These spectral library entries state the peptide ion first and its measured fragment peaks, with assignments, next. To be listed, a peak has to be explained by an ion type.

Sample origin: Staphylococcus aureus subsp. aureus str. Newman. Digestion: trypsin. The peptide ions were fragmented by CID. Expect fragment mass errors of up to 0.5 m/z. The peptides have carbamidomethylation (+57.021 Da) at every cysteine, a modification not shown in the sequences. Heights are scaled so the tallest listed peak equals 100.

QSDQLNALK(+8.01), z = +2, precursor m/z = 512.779
268.21 1 y2
442.19 3 b4-17
453.32 7 y4
503.80 100 parent-18^2
555.33 4 b5-17
566.38 5 y5
740.47 4 b7-17
853.55 3 b8-17
Reliability: firm

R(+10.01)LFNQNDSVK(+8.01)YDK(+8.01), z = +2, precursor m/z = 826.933
433.25 13 y3
551.34 4 y4-18
569.35 9 y4
678.58 7 y11-18^2
683.50 25 b11-18^2
692.44 37 b11^2
741.14 18 b12-18^2
749.95 100 b12^2
755.56 23 y6
756.39 5 y6 iso1
817.81 27 parent-18^2
898.48 38 b7
899.60 12 b7 iso1
985.64 8 b8
1056.63 9 a9
1066.61 5 b9-18
1067.63 5 b9-17
1084.60 40 b9
1085.64 15 b9 iso1
1220.78 33 b10
1221.78 7 b10 iso1
1383.83 6 b11
Reliability: firm